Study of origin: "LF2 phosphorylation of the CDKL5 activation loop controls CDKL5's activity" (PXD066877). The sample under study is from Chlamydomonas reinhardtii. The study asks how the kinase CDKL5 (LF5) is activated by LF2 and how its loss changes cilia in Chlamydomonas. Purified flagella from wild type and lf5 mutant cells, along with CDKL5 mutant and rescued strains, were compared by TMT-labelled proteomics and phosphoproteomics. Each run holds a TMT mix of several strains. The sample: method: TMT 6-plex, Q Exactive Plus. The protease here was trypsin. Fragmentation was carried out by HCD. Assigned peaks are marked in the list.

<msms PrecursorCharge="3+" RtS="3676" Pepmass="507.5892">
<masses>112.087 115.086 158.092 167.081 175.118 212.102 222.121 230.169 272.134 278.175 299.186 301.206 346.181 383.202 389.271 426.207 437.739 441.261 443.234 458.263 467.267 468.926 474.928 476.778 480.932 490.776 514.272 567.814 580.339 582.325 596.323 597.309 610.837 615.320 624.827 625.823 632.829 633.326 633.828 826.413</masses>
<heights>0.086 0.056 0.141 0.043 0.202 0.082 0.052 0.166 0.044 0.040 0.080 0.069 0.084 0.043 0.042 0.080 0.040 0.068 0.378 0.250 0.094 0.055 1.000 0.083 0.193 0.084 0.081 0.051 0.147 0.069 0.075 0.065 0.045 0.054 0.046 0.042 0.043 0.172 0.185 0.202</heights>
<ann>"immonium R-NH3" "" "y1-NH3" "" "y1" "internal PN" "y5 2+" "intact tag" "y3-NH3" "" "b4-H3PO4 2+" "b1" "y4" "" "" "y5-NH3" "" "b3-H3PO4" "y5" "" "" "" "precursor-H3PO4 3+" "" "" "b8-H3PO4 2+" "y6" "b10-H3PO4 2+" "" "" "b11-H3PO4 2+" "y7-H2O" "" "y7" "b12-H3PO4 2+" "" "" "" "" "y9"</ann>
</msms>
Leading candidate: (+229.16)-AAS(+79.97)RPNTAPGGGR
Estimated probability: 99%
Close rivals: none found
Molecular formula: C56[13C]4H103N21[15N]O22P | Matched intensity: 66% | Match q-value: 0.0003 | Source protein: Calmodulin (CHLRE_01g003524v5, A0A2K3E512) | Neutral mass: 1519.746 Da | Stretches of unproven order: A2-R4, P5-N6